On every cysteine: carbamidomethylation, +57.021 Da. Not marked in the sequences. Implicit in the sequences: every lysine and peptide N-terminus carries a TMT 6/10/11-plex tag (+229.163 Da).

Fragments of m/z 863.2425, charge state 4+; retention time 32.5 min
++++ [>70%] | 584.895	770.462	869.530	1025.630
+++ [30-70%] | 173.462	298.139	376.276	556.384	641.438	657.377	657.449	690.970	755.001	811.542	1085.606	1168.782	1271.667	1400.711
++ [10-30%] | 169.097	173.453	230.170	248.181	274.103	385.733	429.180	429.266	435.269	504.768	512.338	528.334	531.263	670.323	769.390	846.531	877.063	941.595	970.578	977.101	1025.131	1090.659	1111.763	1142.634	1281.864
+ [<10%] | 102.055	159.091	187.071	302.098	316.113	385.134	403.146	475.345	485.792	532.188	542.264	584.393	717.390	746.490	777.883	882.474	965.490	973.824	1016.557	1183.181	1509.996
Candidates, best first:
* AQVEIVTDGEEPAEMIQVLGPKPALK (prob. 0.99)
Modifications: only the fixed ones; Chemical formula: C146[13C]12H264N33[15N]3O46S; Monoisotopic mass: 3448.9460 Da; Precursor error: -1.5 ppm; Matched intensity: 81%; Bond coverage: 20 of 25; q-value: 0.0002; Source protein: Macrophage-capping protein (CAPG, P40121); Location: 206-231; Organism: Homo sapiens; Precursor neutral mass: 3448.941 Da; Residues the ladder does not order: A1-Q2, A13-E14, P21-K22, P23-L25
Peaks accounted for:
y(1)	376.276
y(4)	657.449
y(6)	1111.763
y(6)++	556.384
y(7)	1168.782
y(7)++	584.895
y(8)	1281.864
y(8)++	641.438
y(9)++	690.970
y(10)++	755.001
y(11)++	811.542
y(12)++	877.063
y(14)++	977.101
y(15)++	1025.630
y(18)++	1183.181
b(2)	429.266
b(3)	528.334
b(4)	657.377
b(5)	770.462
b(6)	869.530
b(7)	970.578
b(8)	1085.606
b(9)	1142.634
b(10)	1271.667
b(11)	1400.711
y(10)-NH3++	746.490
internal-PA	169.097
internal-GE	187.071
internal-TDG	274.103
internal-EPA	298.139
internal-DGE	302.098
internal-GEE	316.113
internal-TDGE	403.146
internal-PAEM	429.180
internal-GPK	512.338
internal-PAEMI	542.264
internal-PAEMIQ	670.323
E immonium	102.055
cleaved tag	230.170

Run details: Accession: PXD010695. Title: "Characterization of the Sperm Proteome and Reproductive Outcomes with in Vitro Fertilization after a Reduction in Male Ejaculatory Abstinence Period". The sample analysed here came from Homo sapiens. Digest: trypsin. Instrument and fragmentation method: Orbitrap Fusion, HCD.